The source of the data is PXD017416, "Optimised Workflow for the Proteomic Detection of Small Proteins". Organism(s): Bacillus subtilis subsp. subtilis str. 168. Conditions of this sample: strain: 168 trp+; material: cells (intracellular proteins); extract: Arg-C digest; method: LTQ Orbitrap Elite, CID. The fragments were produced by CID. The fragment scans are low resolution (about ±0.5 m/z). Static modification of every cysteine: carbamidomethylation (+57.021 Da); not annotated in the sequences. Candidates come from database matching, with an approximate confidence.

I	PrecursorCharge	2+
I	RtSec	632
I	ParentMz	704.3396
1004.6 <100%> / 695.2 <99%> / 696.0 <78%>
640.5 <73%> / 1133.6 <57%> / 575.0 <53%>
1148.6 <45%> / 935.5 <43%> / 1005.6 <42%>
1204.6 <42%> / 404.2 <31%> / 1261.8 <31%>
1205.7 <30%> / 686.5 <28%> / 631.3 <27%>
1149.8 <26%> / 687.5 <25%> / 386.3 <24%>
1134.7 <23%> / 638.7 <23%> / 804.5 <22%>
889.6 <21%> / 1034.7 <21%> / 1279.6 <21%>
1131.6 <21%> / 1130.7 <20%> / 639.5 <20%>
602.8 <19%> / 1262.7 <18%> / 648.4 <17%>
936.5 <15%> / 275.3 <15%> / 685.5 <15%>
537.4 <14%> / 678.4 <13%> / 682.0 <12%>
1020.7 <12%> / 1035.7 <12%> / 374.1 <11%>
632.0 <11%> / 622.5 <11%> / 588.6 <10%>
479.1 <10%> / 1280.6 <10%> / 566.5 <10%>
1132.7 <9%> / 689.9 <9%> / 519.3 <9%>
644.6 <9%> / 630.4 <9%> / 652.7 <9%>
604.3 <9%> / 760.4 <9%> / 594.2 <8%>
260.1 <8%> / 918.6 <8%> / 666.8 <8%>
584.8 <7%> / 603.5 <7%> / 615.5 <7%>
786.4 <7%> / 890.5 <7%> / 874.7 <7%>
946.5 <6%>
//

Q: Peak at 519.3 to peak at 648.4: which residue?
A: The spacing comes out at 129.1. That corresponds to glutamate (E), residue mass 129.0.

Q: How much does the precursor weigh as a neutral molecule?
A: 1406.665 Da; that is (m/z − 1.00728) times 2.

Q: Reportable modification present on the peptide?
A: No modifications to list.

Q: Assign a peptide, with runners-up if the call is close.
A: MKNVMREDEAGK (secure, 99%)

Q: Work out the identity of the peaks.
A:
260.1,b2
275.3,y3
374.1,b3
386.3,y4-H2O
404.2,y4
519.3,y5
575.0,y10²⁺
604.3,b5
631.3,y6-NH3 or b11²⁺
648.4,y6
695.2,parent-H2O²⁺
760.4,b6
786.4,y7-H2O
804.5,y7
889.6,b7
890.5,b7+i
935.5,y8
936.5,y8+i
1004.6,b8
1005.6,b8+i
1034.7,y9
1035.7,y9+i
1131.6,y10-NH3
1132.7,y10-NH3+i
1133.6,b9
1134.7,b9+i
1148.6,y10
1149.8,y10+i
1204.6,b10
1205.7,b10+i
1261.8,b11
1262.7,b11+i

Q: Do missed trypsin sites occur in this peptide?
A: The chain stayed uncut after K2 and R6, which makes 2.

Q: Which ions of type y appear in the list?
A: y3, y4, y5, y6, y7, y8, y9 and y10.

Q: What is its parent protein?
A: Glutamyl-tRNA(Gln) amidotransferase subunit C (gatC, O06492), residues 59 to 70.

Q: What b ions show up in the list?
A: b2, b3, b5, b6, b7, b8, b9, b10 and b11.